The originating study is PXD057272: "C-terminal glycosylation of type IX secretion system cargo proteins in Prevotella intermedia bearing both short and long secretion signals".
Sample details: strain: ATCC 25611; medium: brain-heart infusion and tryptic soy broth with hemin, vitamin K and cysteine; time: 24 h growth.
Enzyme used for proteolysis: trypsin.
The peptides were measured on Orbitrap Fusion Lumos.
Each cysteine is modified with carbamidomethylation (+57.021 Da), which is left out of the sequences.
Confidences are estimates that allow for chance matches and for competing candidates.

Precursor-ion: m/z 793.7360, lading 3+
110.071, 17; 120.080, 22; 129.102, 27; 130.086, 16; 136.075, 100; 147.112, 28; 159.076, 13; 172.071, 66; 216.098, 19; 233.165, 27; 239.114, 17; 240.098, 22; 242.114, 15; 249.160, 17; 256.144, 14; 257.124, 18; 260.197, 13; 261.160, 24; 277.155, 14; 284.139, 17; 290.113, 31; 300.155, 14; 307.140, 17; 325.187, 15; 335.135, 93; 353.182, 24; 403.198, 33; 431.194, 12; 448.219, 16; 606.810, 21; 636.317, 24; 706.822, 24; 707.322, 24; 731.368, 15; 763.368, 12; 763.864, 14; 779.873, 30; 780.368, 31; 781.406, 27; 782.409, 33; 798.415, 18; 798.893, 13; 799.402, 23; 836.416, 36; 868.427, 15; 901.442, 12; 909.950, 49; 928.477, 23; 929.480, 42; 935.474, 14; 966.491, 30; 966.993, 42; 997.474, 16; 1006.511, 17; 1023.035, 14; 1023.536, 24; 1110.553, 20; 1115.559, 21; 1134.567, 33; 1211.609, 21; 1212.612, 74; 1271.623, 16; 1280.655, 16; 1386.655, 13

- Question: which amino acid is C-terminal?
  K (lysine).

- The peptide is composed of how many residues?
  The peptide is 21 residues long.

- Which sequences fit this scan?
  #1 GNYLLFLTADHGAAHNYNFLK [very strong]

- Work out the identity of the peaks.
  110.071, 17 Imm-H; 120.080, 22 Imm-F; 129.102, 27 y1-H2O; 130.086, 16 y1-NH3; 136.075, 100 Imm-Y; 147.112, 28 y1; 159.076, 13 ?; 172.071, 66 b2; 216.098, 19 ?; 233.165, 27 ?; 239.114, 17 ?; 240.098, 22 ?; 242.114, 15 ?; 249.160, 17 internal-YL-CO; 256.144, 14 ?; 257.124, 18 ?; 260.197, 13 y2; 261.160, 24 y4^2; 277.155, 14 internal-YL; 284.139, 17 ?; 290.113, 31 ?; 300.155, 14 ?; 307.140, 17 a3; 325.187, 15 ?; 335.135, 93 b3; 353.182, 24 ?; 403.198, 33 ?; 431.194, 12 b4-NH3; 448.219, 16 b4; 606.810, 21 ?; 636.317, 24 y11^2; 706.822, 24 ?; 707.322, 24 ?; 731.368, 15 ?; 763.368, 12 ?; 763.864, 14 ?; 779.873, 30 y14^2; 780.368, 31 y14^2 13C; 781.406, 27 ?; 782.409, 33 ?; 798.415, 18 y6; 798.893, 13 ?; 799.402, 23 ?; 836.416, 36 y15^2; 868.427, 15 ?; 901.442, 12 y16-NH3^2; 909.950, 49 y16^2; 928.477, 23 ?; 929.480, 42 ?; 935.474, 14 y7; 966.491, 30 y17^2; 966.993, 42 y17^2 13C; 997.474, 16 ?; 1006.511, 17 y8; 1023.035, 14 y18^2; 1023.536, 24 y18^2 13C; 1110.553, 20 ?; 1115.559, 21 ?; 1134.567, 33 y10; 1211.609, 21 ?; 1212.612, 74 ?; 1271.623, 16 y11; 1280.655, 16 ?; 1386.655, 13 y12

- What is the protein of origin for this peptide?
  Alkaline phosphatase family protein (CTI16_11080, A0AAJ3V8Y9), residues 286 to 306; number of other genes with the same peptide: 13.